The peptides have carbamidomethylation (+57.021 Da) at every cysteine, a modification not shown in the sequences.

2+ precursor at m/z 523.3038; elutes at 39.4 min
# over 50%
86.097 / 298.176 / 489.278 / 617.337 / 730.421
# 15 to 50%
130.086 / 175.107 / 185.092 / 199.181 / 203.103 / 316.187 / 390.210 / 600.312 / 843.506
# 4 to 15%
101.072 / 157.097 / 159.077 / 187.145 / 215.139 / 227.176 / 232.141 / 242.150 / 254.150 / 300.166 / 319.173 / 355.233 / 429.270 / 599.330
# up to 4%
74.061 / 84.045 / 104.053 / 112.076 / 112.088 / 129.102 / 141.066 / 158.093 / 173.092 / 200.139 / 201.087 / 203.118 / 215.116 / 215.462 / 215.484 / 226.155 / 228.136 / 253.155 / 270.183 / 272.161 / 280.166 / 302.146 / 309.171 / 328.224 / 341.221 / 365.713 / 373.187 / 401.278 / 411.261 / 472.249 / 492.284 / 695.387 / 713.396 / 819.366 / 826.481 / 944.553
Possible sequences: {"TTLLQVASGR": 0.99}
Modifications: none
Monoisotopic mass: 1044.5928 Da
Explained intensity: 92%
Measured neutral mass: 1044.593 Da
Labelled peaks:
617.337  y_6
730.421  y_7
298.176  b_3-H2O
489.278  y_5
86.097  immonium L/I
390.210  y_4
185.092  b_2-H2O
843.506  y_8
203.103  b_2
175.107  a_2
316.187  b_3
199.181  int. LL-CO
600.312  y_6-NH3
319.173  y_3
300.166  y_6-H2O^2
242.150  int. LQ
227.176  int. LL
599.330  y_6-H2O
215.139  int. TL
187.145  int. TL-CO
429.270  b_4
355.233  int. LLQ
101.072  immonium Q
232.141  y_2
159.077  int. AS
302.146  y_3-NH3
713.396  y_7-NH3
309.171  y_6^2
74.061  a_1
826.481  y_8-NH3
158.093  y_1-NH3
401.278  a_4
84.045  immonium Q-NH3
411.261  b_4-H2O
365.713  y_7^2
215.116  y_2-NH3
141.066  int. AS-H2O
944.553  y_9
328.224  int. TLL
373.187  y_4-NH3
112.088  immonium R-NH3
341.221  int. LQV
472.249  y_5-NH3
200.139  int. QV-CO
228.136  int. QV

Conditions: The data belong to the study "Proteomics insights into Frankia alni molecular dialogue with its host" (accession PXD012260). Biological source: Frankia alni ACN14a. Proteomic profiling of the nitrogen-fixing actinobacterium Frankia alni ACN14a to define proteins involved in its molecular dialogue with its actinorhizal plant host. Recorded for this sample: strain: ACN14a. The sample was digested using trypsin. Instrument = Q Exactive.